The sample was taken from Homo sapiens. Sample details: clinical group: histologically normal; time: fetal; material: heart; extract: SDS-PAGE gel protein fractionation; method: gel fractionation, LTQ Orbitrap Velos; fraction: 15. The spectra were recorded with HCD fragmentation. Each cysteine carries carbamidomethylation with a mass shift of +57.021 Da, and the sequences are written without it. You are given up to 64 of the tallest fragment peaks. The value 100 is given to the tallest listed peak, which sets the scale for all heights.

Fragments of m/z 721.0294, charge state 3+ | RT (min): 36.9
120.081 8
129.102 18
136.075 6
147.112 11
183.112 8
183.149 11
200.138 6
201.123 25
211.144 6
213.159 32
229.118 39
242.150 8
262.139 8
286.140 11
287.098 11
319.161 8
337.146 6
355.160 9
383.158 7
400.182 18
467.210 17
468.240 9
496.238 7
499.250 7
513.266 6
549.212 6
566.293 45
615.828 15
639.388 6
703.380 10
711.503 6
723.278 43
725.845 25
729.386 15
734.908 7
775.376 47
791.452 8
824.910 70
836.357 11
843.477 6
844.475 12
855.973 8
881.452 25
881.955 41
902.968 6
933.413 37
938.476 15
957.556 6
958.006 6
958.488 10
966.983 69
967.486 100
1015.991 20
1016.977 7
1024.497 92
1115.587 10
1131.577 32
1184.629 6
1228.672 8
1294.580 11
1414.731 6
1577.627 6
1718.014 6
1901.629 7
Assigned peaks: 319.161: y3+ +DKG, 549.212: y5+ +DD, 723.278: y7+ +SS, 836.357: y8+ +I, 933.413: y9+ +P, 467.210: y9++, 1294.580: y12+ +PYT, 725.845: y13++ +R, 775.376: y14++ +V, 824.910: y15++ +V, 881.452: y16++ +L, 938.476: y17++ +N, 966.983: y18++ +G, 1024.497: y19++ +D, 229.118: b2+ +ID, 286.140: b3+ +G, 400.182: b4+ +N, 513.266: b5+ +L, 1228.672: b11+, 1015.991: y19-NH3++, 383.158: b4-NH3+, 496.238: b5-NH3+, 201.123: a2+, 183.149: internal PI-CO, 211.144: internal PI, 213.159: internal LV, 287.098: internal DGN, 136.075: immonium Y, 881.955: y16++ isotope, 967.486: y18++ isotope
ID: IDGNLVVRPYTPISSDDDKG - 99%
Mods: none; Chemical formula: C93H149N25O34; Share of listed intensity explained: 71%; Taxon: Homo sapiens